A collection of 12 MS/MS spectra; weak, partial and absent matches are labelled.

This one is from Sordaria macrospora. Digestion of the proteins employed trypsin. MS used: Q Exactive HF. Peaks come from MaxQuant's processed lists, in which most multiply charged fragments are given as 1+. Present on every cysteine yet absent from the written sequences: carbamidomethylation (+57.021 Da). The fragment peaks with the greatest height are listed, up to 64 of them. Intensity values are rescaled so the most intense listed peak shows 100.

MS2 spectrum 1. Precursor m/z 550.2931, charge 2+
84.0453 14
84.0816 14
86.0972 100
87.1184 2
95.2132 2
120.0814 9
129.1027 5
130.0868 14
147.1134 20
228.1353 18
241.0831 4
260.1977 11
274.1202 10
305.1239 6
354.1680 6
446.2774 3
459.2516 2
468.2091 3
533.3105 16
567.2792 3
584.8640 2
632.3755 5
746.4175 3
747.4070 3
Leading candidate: [-17.0265]-QELNVSWLK (very strong)
Ions assigned:
ion	m/z
a1	84.0453
imm K-NH3	84.0816
imm L/I	86.0972
y1-H2O	129.1027
y1-NH3	130.0868
y1	147.1134
LN internal	228.1353
b2	241.0831
y2	260.1977
SW internal	274.1202
b3	354.1680
y3	446.2774
b4	468.2091
y4	533.3105
b5	567.2792
y5	632.3755
y6	746.4175

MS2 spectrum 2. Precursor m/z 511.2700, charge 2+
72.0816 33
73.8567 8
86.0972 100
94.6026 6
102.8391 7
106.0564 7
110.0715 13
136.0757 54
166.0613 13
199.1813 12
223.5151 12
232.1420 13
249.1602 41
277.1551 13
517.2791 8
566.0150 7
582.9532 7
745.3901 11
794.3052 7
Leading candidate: YLVELGDGR (strong)
Ions assigned:
ion	m/z
imm V	72.0816
imm L/I	86.0972
imm Y	136.0757
y2	232.1420
a2	249.1602
b2	277.1551
y5	517.2791
y7	745.3901

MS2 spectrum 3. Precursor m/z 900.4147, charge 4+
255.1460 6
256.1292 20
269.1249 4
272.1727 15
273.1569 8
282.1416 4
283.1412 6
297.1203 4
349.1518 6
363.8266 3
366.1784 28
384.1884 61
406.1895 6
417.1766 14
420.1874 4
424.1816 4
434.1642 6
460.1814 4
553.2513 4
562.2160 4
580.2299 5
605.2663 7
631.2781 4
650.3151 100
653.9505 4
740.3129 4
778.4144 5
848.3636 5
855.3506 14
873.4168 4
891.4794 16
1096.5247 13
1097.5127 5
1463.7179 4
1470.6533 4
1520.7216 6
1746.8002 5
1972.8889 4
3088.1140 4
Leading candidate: GGSSYQSQAGQSFNAPGTQPGAGPSASDDLKPFGDSK (strong)
Ions assigned:
ion	m/z
PGT internal	256.1292
NAP internal	283.1412
SFN internal	349.1518
PGTQ internal	384.1884
y4	406.1895
PFGD internal	417.1766
GQSF internal	420.1874
b5-H2O	434.1642
y5	553.2513
b6-H2O	562.2160
b6	580.2299
y6	650.3151
y7	778.4144
b9-H2O	848.3636
y18++	873.4168
y8	891.4794
y14	1463.7179
b15	1470.6533
y15	1520.7216

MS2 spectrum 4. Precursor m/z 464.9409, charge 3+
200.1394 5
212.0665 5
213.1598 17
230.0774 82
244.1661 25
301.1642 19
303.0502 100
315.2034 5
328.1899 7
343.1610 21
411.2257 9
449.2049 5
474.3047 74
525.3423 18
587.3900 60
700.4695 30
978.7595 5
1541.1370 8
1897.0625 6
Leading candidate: VIVIDVNDPLAPK (strong)
Ions assigned:
ion	m/z
b2	213.1598
y2	244.1661
y3	315.2034
y5	525.3423

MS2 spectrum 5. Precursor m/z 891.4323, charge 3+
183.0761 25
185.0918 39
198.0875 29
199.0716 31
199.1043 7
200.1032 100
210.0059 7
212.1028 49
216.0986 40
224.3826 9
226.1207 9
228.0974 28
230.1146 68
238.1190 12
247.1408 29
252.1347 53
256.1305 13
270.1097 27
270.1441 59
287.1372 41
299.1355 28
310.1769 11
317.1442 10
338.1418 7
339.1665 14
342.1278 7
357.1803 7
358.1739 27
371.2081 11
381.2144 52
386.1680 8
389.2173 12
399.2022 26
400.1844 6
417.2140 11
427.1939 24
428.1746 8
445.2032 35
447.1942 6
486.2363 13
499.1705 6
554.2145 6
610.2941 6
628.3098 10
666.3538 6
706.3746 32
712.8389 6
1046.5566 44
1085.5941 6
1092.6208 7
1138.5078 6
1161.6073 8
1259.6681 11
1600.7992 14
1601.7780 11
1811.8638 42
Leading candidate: SAAQSPATFPNPEDVNPSRPLDAYK (strong)
Ions assigned:
ion	m/z
b3-H2O	212.1028
b3	230.1146
SPA-H2O internal	238.1190
PAT-H2O internal	252.1347
SPA internal	256.1305
PAT internal	270.1441
AQS internal	287.1372
NPS internal	299.1355
y2	310.1769
PED internal	342.1278
b4	358.1739
y3	381.2144
PATF internal	417.2140
b5-H2O	427.1939
b5-NH3	428.1746
b5	445.2032
PATFPN internal	628.3098
PSRPLD internal	666.3538
y6	706.3746
y9	1046.5566
y11	1259.6681
y14	1600.7992
y16	1811.8638

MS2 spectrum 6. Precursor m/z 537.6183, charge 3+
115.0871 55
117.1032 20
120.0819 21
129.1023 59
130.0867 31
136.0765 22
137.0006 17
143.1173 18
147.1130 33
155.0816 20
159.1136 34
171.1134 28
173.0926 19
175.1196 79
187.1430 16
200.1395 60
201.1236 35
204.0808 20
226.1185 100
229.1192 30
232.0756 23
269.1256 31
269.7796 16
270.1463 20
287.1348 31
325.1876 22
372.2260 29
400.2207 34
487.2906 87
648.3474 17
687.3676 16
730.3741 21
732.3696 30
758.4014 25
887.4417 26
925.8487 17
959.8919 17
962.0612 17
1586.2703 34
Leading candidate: ATNIPQVEAAEPATAK (very strong)
Ions assigned:
ion	m/z
y1-H2O	129.1023
y1-NH3	130.0867
y1	147.1130
b2-H2O	155.0816
b2	173.0926
y2-H2O	200.1395
y2-NH3	201.1236
b3-H2O	269.1256
PAT internal	270.1463
b3	287.1348
NIP internal	325.1876
y4-H2O	372.2260
b4	400.2207
y5	487.2906
y7	687.3676
y8	758.4014
y9	887.4417

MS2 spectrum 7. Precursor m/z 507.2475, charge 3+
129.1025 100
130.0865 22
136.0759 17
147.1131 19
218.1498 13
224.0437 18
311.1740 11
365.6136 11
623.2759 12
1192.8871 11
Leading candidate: KDPQVAFEEEEAK (weak)
Ions assigned:
ion	m/z
y1-H2O	129.1025
y1-NH3	130.0865
y1	147.1131
y2	218.1498
b6-H2O++	311.1740

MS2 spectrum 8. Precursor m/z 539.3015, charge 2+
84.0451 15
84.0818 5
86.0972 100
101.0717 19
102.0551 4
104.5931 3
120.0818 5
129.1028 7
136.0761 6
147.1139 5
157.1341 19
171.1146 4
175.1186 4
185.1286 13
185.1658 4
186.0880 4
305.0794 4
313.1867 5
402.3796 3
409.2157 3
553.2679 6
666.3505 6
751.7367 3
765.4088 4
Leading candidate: IAQVLSGFDK (very strong)
Ions assigned:
ion	m/z
imm Q-NH3	84.0451
imm K-NH3	84.0818
imm L/I	86.0972
imm Q	101.0717
imm F	120.0818
y1-H2O	129.1028
y1	147.1139
a2	157.1341
b2	185.1286
b3	313.1867
y3	409.2157
y5	553.2679
y6	666.3505
y7	765.4088

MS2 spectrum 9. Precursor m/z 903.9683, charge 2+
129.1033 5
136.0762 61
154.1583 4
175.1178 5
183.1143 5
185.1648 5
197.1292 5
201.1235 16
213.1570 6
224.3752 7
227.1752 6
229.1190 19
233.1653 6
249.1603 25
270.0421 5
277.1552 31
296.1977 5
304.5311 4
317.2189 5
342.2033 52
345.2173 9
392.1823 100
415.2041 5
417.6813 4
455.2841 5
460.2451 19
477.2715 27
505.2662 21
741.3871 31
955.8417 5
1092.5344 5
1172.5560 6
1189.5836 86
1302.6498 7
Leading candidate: YLDLLPTSYPPAETAR (strong)
Ions assigned:
ion	m/z
imm Y	136.0762
y1	175.1178
LD-CO internal	201.1235
LL internal	227.1752
LD internal	229.1190
a2	249.1603
b2	277.1552
LDL internal	342.2033
b3	392.1823
LDLL internal	455.2841
a4	477.2715
b4	505.2662
y7	741.3871
y10	1092.5344
y11-NH3	1172.5560
y11	1189.5836

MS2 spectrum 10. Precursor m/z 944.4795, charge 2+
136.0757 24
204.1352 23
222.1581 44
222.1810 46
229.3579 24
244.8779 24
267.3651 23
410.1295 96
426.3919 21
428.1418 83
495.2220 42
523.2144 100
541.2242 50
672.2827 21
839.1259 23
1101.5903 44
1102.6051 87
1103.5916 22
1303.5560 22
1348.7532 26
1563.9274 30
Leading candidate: [-17.0265]-QNDSIFVPSEAVGMIIGK (weak)
Ions assigned:
ion	m/z
y2	204.1352
b4-H2O	410.1295
b4	428.1418
b5-H2O	523.2144
b5	541.2242
y11	1101.5903

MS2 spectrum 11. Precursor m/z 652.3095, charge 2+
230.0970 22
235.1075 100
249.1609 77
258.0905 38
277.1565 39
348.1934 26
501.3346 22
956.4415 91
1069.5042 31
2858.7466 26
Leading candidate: YAIFCTEPFR (weak)
Ions assigned:
ion	m/z
b2	235.1075
b3	348.1934
y7	956.4415
y8	1069.5042

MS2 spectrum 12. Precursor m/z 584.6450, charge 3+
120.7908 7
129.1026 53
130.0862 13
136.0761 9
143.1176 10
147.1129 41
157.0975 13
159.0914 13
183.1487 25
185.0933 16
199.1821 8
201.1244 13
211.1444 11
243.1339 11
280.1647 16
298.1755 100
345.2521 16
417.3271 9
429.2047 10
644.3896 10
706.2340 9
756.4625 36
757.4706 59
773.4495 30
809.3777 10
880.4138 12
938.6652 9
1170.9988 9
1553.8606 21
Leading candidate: AKFEEFGAVEEAVVVK (strong)
Ions assigned:
ion	m/z
y1-H2O	129.1026
y1-NH3	130.0862
y1	147.1129
y3	345.2521
y6	644.3896
y7	773.4495
b7	809.3777
b8	880.4138